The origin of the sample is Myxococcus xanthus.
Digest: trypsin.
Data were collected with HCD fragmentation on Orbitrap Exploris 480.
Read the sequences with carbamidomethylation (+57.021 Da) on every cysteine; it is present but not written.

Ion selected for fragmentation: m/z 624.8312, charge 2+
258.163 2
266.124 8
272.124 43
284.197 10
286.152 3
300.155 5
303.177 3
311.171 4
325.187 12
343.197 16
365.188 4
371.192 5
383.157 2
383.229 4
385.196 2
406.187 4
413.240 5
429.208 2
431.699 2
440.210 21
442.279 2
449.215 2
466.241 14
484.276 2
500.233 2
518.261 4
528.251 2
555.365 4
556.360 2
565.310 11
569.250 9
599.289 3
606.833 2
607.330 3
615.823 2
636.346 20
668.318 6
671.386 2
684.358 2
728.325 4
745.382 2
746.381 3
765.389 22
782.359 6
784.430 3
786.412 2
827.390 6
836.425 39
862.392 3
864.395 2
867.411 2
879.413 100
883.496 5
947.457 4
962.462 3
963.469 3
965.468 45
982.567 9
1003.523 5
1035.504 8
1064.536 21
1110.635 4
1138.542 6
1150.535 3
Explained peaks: y2 +QR 303.177, y3 +Y 466.241, y4 +V 565.310, y5 +A 636.346, y6 +E 765.389, y7 +A 836.425, y8 +E 965.468, y9 +V 1064.536, b3 +ALV 284.197, b4 +E 413.240, b5 +A 484.276, b7 +EA 684.358, y2-NH3 286.152, y3-NH3 449.215, y8-H2O 947.457, precursor-H2O 2+ 615.823, int. VEA 300.155
Possible peptides: {"ALVEAEAVYQR": "near certain"}
Modifications: none
Chemical formula: C55H89N15O18
Monoisotopic mass: 1247.6510 Da
Neutral mass: 1247.648 Da
Further peaks fit a co-eluting peptide: VDGVPNVYACR [z=2] - b3 272.124, b4 371.192, y3 406.187, y4 569.250, y5 668.318, y6 782.359, y7 879.413, y9 1035.504, y10 1150.535